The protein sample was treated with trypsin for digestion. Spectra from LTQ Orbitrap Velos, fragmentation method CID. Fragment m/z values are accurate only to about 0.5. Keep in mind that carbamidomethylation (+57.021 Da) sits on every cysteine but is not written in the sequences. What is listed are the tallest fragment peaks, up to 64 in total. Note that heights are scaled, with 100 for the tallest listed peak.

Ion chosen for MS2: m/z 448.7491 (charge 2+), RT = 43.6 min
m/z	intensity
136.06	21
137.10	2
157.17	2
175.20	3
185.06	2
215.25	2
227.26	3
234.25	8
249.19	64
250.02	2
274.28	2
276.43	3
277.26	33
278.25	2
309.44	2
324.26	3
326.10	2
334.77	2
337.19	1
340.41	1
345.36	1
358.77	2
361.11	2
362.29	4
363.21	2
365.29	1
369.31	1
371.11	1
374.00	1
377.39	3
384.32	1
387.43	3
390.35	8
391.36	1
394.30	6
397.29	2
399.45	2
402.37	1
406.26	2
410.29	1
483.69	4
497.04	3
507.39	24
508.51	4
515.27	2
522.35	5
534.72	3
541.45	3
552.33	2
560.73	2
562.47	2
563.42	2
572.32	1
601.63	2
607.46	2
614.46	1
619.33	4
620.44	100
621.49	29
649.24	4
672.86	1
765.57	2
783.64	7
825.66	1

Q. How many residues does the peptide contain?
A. Length: 7 residues.

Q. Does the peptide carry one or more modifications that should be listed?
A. Negative.

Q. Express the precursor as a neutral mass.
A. M = (m/z − 1.00728) × 2 = 895.484 Da.

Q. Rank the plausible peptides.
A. LYLLCSK (0.95)

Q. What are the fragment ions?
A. [(136.06, "Y immonium"), (234.25, "y(2)"), (249.19, "a(2)"), (277.26, "b(2)"), (362.29, "a(3)"), (390.35, "b(3)"), (391.36, "b(3) iso1"), (394.30, "y(3)"), (507.39, "y(4)"), (508.51, "y(4) iso1"), (620.44, "y(5)"), (621.49, "y(5) iso1"), (783.64, "y(6)")]